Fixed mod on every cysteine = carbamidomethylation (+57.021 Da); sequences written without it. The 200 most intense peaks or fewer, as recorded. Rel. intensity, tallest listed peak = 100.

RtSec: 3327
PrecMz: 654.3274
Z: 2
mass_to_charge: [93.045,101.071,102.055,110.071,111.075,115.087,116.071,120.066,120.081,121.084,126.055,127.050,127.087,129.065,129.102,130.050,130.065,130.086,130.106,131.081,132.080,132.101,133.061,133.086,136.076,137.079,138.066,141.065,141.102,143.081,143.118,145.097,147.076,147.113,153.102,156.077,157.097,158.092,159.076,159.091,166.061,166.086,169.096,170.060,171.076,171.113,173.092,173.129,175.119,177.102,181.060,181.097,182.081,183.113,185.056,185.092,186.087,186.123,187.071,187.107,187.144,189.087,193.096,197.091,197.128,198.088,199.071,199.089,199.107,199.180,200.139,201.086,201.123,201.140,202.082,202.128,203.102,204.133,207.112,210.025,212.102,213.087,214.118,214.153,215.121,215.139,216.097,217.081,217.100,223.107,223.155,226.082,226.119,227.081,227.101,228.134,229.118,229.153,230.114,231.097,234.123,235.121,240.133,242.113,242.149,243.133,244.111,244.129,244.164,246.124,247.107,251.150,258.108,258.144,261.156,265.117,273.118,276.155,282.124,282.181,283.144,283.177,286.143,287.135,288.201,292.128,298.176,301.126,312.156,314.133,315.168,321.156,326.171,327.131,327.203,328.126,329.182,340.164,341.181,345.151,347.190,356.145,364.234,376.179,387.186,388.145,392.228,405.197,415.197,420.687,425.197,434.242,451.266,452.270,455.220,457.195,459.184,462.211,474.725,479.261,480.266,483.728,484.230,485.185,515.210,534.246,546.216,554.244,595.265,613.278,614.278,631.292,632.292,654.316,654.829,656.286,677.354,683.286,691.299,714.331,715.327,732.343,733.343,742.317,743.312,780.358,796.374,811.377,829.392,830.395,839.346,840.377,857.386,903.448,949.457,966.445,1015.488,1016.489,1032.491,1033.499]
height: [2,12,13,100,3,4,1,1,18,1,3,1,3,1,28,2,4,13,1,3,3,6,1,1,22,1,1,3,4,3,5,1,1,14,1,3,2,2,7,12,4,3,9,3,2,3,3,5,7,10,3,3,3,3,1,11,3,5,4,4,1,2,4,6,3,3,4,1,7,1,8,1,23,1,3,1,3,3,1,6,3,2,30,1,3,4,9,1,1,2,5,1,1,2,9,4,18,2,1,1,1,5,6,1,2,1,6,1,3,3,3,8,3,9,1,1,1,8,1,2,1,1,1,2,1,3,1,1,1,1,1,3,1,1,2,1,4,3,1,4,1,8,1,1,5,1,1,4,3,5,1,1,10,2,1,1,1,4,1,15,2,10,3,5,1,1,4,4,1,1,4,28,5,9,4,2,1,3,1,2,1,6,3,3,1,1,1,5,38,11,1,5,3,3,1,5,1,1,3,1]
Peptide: DLLHPTPEEEK 0.99
PTMs: none | Calculated monoisotopic mass: 1306.6405 Da | Matched intensity: 48% | Backbone bonds with an ion: 8 of 10 | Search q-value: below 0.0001 | From protein: 40S ribosomal protein S27 (rps27.2, Q6PBT1) | Protein positions: 6-16 | Protein's organism: Danio rerio
Interpreted peaks: {"102.055": "E immonium", "110.071": "H immonium", "111.075": "H immonium iso1", "129.102": "y1-H2O", "130.086": "y1-NH3", "147.113": "y1", "171.113": "internal-PT-CO", "181.097": "internal-PT-H2O", "199.107": "internal-PT", "201.123": "a2", "202.128": "a2 iso1", "223.155": "internal-LH-CO", "227.101": "internal-PE", "229.118": "b2", "251.150": "internal-LH", "258.144": "y2-H2O", "276.155": "y2", "356.145": "internal-PEE", "364.234": "internal-LLH", "387.186": "y3-H2O", "405.197": "y3", "415.197": "y7^2+", "451.266": "a4", "452.270": "a4 iso1", "457.195": "internal-TPEE", "474.725": "y8-H2O^2+", "479.261": "b4", "480.266": "b4 iso1", "483.728": "y8^2+", "484.230": "y8^2+ iso1", "485.185": "internal-PEEE", "554.244": "internal-PTPEE", "613.278": "y5-H2O", "631.292": "y5", "632.292": "y5 iso1", "677.354": "b6", "683.286": "internal-PTPEEE", "714.331": "y6-H2O", "732.343": "y6", "733.343": "y6 iso1", "811.377": "y7-H2O", "829.392": "y7", "830.395": "y7 iso1", "903.448": "b8", "966.445": "y8", "1032.491": "b9", "1033.499": "b9 iso1"}

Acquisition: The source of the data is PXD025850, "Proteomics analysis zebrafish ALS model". The sample material stems from Danio rerio. Sample conditions: material: whole larvae; time: 6 days post fertilization. Protease: trypsin. MS used: Q Exactive.